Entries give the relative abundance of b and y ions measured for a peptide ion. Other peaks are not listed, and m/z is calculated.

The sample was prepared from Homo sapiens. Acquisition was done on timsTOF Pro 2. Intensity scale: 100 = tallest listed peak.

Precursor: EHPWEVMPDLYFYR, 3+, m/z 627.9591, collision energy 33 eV
    267.109 21 b2
    338.182 9 y2
    364.162 9 b3
    389.680 14 b6++
    485.251 38 y3
    487.243 39 y7++
    550.241 9 b4
    552.763 17 y8++
    648.314 51 y4
    679.283 85 b5
    761.398 64 y5
    778.352 98 b6
    876.425 90 y6
    909.392 19 b7
    973.478 100 y7
    1104.518 14 y8
    1121.472 12 b9
    1203.587 10 y9
    1234.556 7 b10

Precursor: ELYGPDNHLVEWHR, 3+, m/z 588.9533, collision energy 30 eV
    312.178 19 y2
    406.197 17 b3
    463.219 29 b4
    488.759 46 y7++
    498.257 27 y3
    545.781 42 y8++
    627.300 42 y4
    634.301 30 b11++
    651.821 100 y10++
    680.331 91 y11++
    726.368 88 y5
    761.863 65 y12++
    818.405 19 y13++
    839.452 18 y6
    976.511 26 y7
    1090.554 11 y8
    1302.634 46 y10

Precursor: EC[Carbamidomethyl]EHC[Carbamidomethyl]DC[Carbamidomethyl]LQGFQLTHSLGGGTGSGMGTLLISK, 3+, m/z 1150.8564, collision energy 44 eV
    234.145 67 y2
    460.313 53 y4
    556.182 40 b4
    573.397 67 y5
    718.755 79 b11++
    831.240 70 b6
    862.507 64 y8
    919.528 55 y9
    958.380 73 b15++
    991.270 6 b7
    1058.438 100 b17++
    1063.582 43 y11
    1081.567 39 y22++
    1266.521 38 b23++
    1278.672 41 y14
    1360.551 43 b25++